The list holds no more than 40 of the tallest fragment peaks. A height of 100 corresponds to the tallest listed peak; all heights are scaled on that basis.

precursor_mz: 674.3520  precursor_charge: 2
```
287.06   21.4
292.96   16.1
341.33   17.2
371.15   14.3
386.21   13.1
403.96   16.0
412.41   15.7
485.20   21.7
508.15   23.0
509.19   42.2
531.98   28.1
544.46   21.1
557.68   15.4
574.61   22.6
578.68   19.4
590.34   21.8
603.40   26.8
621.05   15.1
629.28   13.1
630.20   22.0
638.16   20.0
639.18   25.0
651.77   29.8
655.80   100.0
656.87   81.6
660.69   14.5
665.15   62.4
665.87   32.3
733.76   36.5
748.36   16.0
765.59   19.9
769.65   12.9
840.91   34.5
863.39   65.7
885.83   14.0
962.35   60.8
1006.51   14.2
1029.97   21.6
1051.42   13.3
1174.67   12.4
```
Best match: [Acetyl]-MLVVDPYNNLK 0.99
Chemical formula: C61H98N14O18S
Monoisotopic mass: 1346.6904 Da
Intensity explained: 25%
Bond coverage: 5 of 10
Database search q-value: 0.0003
Precursor neutral mass: 1346.689 Da
Order taken from the database: P6-K11
Matched peaks:
y7 863.39
prec-H2O^2 665.15
y8 962.35
b4 485.20
b2 287.06
y6 748.36
b3 386.21
y10 1174.67

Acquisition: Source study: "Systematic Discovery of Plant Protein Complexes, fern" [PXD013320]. The sample derives from Ceratopteris richardii. Experimental condition: run type: fraction series; material: frond extract; extract: native extract, size exclusion chromatography. Proteolysis was carried out with trypsin. Spectra were acquired on Orbitrap Fusion. Expect fragment mass errors of up to 0.5 m/z.